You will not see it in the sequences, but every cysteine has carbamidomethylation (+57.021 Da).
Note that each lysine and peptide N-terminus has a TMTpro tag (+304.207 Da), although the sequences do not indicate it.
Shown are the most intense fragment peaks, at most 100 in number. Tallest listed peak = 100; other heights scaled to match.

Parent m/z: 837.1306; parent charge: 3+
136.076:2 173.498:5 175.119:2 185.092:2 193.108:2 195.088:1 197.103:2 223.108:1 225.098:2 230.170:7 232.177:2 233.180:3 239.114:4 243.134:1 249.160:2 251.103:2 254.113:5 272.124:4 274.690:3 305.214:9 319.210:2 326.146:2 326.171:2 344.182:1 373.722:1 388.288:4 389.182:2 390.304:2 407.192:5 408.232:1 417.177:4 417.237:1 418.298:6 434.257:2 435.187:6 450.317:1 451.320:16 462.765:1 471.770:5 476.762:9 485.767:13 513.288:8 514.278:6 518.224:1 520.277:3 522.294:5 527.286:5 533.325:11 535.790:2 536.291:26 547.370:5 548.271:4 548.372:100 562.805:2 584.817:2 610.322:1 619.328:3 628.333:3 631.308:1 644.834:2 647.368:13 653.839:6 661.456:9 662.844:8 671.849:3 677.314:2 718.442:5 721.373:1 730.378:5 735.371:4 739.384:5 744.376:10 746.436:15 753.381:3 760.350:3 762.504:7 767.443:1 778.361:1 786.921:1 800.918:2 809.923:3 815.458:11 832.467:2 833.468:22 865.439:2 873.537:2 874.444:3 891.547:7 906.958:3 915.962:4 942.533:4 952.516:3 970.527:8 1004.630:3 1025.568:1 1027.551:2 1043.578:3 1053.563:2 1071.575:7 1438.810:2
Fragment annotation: {"y2": 548.372, "b7^2": 536.291, "b5": 833.468, "y1": 451.320, "b4": 746.436, "b6^2": 485.767, "b3": 647.368, "b2": 533.325, "b5-H2O": 815.458, "b11-H2O^2": 744.376, "y3": 661.456, "tag ion": 305.214, "b6-H2O^2": 476.762, "b10-H2O^2": 662.844, "b6": 970.527, "b7": 1071.575, "y4": 762.504, "y5": 891.547, "internal PSSY": 435.187, "b1": 418.298, "internal PSS-H2O": 254.113, "a4": 718.442, "b7-H2O^2": 527.286, "a6": 942.533, "b14-H2O^2": 915.962, "internal PSSYI": 548.271, "internal HT": 239.114, "internal PSS": 272.124, "y6": 1004.630, "b13^2": 874.444, "b12^2": 809.923, "y2^2": 274.690, "b9-H2O^2": 619.328, "a7": 1043.578, "b9^2": 628.333, "b6-H2O": 952.516, "b11^2": 753.381, "b10^2": 671.849, "internal SH-CO": 197.103, "internal SHT": 326.146, "internal PS": 185.092, "b7-H2O": 1053.563, "y5-H2O": 873.537, "b12-H2O^2": 800.918, "b13-H2O^2": 865.439, "internal PSSYIE": 677.314, "internal IET-H2O": 326.171, "internal SH": 225.098, "imm. Y": 136.076, "b8^2": 584.817, "a1": 390.304, "y10": 1438.810, "internal SY": 251.103, "internal IE": 243.134, "internal IET": 344.182, "internal SY-CO": 223.108}
ID: LDNVSHTPSSYIETLPK
ID confidence: almost certain
Modified residues: only the fixed ones
Elemental formula: C100[13C]14H183N23[15N]4O35
Calculated monoisotopic mass: 2508.3721 Da
Error: -0.8 ppm
Explained intensity: 77%
Cleavages seen: 16 of 16
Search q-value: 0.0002
Measured neutral mass: 2508.370 Da

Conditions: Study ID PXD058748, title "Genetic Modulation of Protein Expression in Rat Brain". The specimen is from Rattus norvegicus. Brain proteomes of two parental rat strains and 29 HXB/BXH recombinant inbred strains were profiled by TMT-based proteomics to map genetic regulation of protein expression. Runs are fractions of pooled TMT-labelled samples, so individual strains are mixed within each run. Sample details: material: whole brain. Proteolysis: trypsin. Acquisition: HCD on Orbitrap Fusion.